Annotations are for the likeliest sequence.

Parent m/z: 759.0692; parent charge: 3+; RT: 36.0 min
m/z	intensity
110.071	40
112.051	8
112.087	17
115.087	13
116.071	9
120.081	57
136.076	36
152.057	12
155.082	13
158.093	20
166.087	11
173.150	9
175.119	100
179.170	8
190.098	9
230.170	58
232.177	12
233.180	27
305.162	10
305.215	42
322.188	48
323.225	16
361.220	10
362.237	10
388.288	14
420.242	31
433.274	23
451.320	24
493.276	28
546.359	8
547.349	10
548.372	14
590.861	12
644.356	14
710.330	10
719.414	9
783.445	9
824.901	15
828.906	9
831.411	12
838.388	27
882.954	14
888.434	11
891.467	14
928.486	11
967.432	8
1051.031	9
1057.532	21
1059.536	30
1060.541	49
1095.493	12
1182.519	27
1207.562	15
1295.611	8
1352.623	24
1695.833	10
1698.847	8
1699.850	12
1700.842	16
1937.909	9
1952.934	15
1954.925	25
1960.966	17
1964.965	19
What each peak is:
175.119	y1 +R
322.188	y2 +F
710.330	y5 +MQE
838.388	y6 +Q
967.432	y7 +E
1095.493	y8 +Q
1182.519	y9 +S
1295.611	y10 +I
1352.623	y11 +G
928.486	y13^2 +AK[+304.2071]
420.242	b1 +[+304.2071]-D
547.349	b5^2
590.861	b6^2 +S
719.414	b8^2 +QE
783.445	b9^2 +Q
158.093	y1-17
305.162	y2-17
112.087	Imm-R-17
120.081	Imm-F
305.215	whole tag
Rank 1: [+304.2071]-DAK[+304.2071]GISQEQMQEFR, 99%
Modified residues: a TMTpro tag on the N-terminus and a TMTpro tag on K3; Molecular formula: C85[13C]14H161N23[15N]4O31S; Theoretical neutral mass: 2274.1924 Da; Backbone bonds with an ion: 10 of 13; From protein: Alpha-actinin-4 (ACTN4, O43707); Organism: Homo sapiens; Order not shown by the fragments: A2-K3, M10-E12

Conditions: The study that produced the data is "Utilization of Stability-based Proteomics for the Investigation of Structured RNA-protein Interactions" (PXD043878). Taxonomy: Homo sapiens. Recorded for this sample: strain: LNCaP; material: nuclear lysate. Protease used: trypsin. Fragment spectra were generated by HCD and measured on Orbitrap Exploris 480.